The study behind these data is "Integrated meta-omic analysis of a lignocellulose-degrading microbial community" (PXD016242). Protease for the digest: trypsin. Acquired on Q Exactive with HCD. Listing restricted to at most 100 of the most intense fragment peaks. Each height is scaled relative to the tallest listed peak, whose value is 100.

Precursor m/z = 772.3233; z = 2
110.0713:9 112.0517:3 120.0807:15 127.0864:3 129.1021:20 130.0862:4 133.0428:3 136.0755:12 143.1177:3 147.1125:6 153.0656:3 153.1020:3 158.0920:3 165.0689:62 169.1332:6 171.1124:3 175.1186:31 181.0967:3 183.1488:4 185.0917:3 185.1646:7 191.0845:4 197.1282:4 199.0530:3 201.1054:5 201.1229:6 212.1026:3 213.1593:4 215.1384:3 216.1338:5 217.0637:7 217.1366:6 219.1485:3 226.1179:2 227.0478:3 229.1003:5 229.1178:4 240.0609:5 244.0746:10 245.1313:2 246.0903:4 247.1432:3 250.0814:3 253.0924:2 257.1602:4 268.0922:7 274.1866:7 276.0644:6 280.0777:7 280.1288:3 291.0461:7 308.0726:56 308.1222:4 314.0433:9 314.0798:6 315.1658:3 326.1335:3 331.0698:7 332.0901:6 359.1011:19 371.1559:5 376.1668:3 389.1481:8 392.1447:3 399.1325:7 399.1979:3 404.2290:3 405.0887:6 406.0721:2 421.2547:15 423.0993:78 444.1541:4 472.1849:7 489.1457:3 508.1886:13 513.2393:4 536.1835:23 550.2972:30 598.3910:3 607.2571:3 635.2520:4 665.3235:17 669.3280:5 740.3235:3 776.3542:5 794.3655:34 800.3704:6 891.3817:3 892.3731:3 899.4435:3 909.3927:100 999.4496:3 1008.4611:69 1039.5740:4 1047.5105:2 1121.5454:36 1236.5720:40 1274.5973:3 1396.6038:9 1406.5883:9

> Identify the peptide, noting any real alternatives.
M(ox)C(cam)DLVDEDEFVR, probability 99%

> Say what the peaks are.
- 120.0807: imm F
- 133.0428: imm C(cam)
- 158.0920: y(1)-NH3
- 175.1186: y(1)
- 185.1646: int(LV-CO)
- 201.1229: int(DL-CO)
- 213.1593: int(LV)
- 219.1485: int(FV-CO)
- 229.1178: int(DL)
- 244.0746: b(2)-CH4SO
- 247.1432: int(FV)
- 257.1602: y(2)-NH3
- 274.1866: y(2)
- 276.0644: int(C(cam)D)
- 280.0777: a(2)
- 308.0726: b(2)
- 359.1011: b(3)-CH4SO
- 389.1481: int(C(cam)DL)
- 392.1447: int(DEF)
- 404.2290: y(3)-NH3
- 405.0887: b(3)-H2O
- 421.2547: y(3)
- 423.0993: b(3)
- 472.1849: b(4)-CH4SO
- 489.1457: int(DEDE)
- 508.1886: a(4)
- 536.1835: b(4)
- 550.2972: y(4)
- 607.2571: a(5)
- 635.2520: b(5)
- 665.3235: y(5)
- 740.3235: parent-CH4SO^2
- 776.3542: y(6)-H2O
- 794.3655: y(6)
- 891.3817: y(7)-H2O
- 892.3731: y(7)-NH3
- 909.3927: y(7)
- 1008.4611: y(8)
- 1121.5454: y(9)
- 1236.5720: y(10)
- 1396.6038: y(11)
Probably co-isolated: KVVISAPSADAPMFVMGVNHDK, charge 3, m/z 771.73; its peaks: y(1) 147.1125, y(3) 399.1979, y(4) 513.2393, b(6) 598.3910, y(6) 669.3280, y(7) 800.3704, y(8) 899.4435, b(11) 1039.5740, y(11) 1274.5973